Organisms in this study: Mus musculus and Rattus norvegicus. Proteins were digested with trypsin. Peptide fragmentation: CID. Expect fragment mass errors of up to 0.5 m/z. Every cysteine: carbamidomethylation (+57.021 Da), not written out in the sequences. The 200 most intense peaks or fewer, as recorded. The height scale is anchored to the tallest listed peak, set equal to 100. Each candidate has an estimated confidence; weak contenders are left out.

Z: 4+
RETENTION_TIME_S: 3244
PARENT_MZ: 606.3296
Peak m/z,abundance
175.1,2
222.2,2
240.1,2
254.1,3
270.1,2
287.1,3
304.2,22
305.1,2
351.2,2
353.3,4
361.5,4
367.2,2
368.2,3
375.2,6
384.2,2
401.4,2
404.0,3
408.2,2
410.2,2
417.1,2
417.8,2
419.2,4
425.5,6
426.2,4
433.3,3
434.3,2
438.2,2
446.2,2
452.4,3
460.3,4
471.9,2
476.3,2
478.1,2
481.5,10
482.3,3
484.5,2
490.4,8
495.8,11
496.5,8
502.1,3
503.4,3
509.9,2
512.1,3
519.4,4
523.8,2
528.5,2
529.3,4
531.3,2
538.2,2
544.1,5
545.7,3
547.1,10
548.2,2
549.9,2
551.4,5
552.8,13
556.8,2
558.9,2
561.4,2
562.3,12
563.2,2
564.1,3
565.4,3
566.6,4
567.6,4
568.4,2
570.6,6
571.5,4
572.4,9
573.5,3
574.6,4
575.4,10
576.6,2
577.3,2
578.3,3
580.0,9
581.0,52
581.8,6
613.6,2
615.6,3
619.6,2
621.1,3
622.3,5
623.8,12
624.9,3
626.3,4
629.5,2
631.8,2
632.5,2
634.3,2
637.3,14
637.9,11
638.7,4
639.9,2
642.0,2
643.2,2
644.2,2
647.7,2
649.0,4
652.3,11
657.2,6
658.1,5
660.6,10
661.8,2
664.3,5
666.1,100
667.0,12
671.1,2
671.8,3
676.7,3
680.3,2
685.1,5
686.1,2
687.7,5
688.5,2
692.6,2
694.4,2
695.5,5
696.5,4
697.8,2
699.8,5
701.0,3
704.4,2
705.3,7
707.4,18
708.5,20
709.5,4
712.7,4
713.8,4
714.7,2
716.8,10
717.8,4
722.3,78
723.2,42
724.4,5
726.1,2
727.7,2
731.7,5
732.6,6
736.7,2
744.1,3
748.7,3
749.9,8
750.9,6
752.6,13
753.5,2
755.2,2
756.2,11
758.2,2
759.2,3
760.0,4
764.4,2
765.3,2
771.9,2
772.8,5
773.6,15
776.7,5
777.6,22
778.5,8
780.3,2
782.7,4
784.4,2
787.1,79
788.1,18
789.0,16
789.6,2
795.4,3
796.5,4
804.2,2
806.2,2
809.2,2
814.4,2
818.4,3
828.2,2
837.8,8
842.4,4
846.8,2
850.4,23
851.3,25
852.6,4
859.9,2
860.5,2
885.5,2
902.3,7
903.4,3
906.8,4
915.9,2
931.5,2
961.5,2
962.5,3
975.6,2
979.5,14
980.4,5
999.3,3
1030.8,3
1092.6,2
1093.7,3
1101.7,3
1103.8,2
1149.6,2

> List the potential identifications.
#1 RPRPIEGLALGLGLEKCEEER - almost certain, 99%

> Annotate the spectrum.
- 304.2: y(2)+
- 410.2: b(3)+
- 433.3: y(3)+
- 495.8: b(9)++
- 547.1: y(8)++
- 552.8: b(10)++ or y(15)-H2O+++
- 562.3: y(4)+
- 563.2: y(4)+ isotope
- 575.4: y(9)++
- 581.0: b(11)++
- 637.3: b(12)++
- 660.6: y(11)++
- 666.1: b(13)++
- 707.4: b(19)+++
- 716.8: y(12)++
- 722.3: y(5)+
- 723.2: y(5)+ isotope
- 752.6: y(13)++
- 756.2: y(20)+++
- 787.1: b(15)++
- 850.4: y(6)+
- 851.3: b(16)++
- 979.5: y(7)+
- 980.4: y(7)+ isotope
- 1092.6: y(8)+
- 1149.6: y(9)+

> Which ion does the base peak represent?
The peak at m/z 666.1 belongs to b(13)++, i.e. the first 13 residues (RPRPIEGLALGLG), charge 2+.